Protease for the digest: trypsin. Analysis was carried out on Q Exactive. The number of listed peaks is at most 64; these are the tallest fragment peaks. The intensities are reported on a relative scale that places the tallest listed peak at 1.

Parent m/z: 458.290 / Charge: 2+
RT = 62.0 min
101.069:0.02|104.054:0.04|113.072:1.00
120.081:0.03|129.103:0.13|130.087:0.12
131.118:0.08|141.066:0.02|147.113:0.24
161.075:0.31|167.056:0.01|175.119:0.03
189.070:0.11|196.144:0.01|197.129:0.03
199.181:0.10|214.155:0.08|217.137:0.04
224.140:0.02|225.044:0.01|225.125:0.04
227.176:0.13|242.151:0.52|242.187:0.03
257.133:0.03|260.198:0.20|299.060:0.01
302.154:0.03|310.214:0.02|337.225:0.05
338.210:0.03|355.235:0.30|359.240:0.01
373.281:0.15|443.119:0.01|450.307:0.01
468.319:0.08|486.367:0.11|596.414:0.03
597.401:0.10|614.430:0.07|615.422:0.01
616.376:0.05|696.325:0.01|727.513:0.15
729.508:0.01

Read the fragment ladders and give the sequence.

The precursor sits at m/z 458.290 with charge 2+, so the neutral mass is 914.565 Da.

Series: y; read from: C-terminus; start: water plus a proton (19.018):
y1 147.113: +128.095 = K
y2 260.198: +113.085 = L/I
y3 373.281: +113.083 = L/I
y4 486.367: +113.086 = L/I
y5 614.430: +128.063 = Q
y6 727.513: +113.083 = L/I
Taking the last y ion from MH+ leaves 188.06 = possibly G + M, or S + T (order not shown)

b series (read from the N-terminus; start 1.007, a proton):
b2 189.070: +188.063 = possibly G + M, or S + T (order not shown)
b3 302.154: +113.084 = L/I

Partial sequence: [gap 188.063]LQLLLK. Read L as L or I.

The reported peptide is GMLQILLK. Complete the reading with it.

188.063 Da is GM, whose residues add up to 188.062.
The peptide's calculated mass is 914.562 Da.

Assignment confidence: near certain, 99%
Fragment assignments:
104.054: imm. M
129.103: y(1)-18
130.087: y(1)-17
147.113: y(1)
161.075: a(2)
189.070: b(2)
242.187: y(2)-18
260.198: y(2)
302.154: b(3)
355.235: int. LQI
373.281: y(3)
468.319: int. LQIL
486.367: y(4)
597.401: y(5)-17
614.430: y(5)
727.513: y(6)